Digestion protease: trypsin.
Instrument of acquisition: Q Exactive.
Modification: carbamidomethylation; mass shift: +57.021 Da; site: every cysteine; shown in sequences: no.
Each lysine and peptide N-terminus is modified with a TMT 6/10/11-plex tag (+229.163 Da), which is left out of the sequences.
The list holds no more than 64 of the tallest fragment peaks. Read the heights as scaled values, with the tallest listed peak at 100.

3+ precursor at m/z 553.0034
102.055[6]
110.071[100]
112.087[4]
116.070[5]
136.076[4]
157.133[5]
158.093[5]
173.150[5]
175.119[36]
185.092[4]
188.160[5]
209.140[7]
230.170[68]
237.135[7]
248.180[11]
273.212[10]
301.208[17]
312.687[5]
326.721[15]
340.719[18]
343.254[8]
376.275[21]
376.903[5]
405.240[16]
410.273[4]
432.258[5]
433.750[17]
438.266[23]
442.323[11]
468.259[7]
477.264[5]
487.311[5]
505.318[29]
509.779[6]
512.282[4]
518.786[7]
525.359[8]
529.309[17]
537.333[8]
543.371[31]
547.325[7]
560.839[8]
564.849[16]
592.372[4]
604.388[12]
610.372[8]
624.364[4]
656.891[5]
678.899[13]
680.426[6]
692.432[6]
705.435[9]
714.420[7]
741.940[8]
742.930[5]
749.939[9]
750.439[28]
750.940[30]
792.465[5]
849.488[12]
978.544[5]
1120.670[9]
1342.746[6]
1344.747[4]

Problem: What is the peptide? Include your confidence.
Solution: AHVSFKPSVAR
P(correct): 99%
Alternatives: nothing close

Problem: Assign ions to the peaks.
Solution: 110.071 is imm(H); 112.087 is imm(R-NH3); 158.093 is y1-NH3; 175.119 is y1; 230.170 is intact tag; 273.212 is a1; 301.208 is b1; 312.687 is b4++; 410.273 is a2; 432.258 is y4; 438.266 is b2; 512.282 is y5-NH3; 529.309 is y5; 537.333 is b3; 547.325 is parent-NH3+++; 560.839 is y8++; 564.849 is b6++; 610.372 is y9++; 624.364 is b4; 656.891 is b8++; 678.899 is y10++; 741.940 is b10++; 1120.670 is y8

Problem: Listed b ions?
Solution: b1, b2, b3, b4, b6, b8 and b10.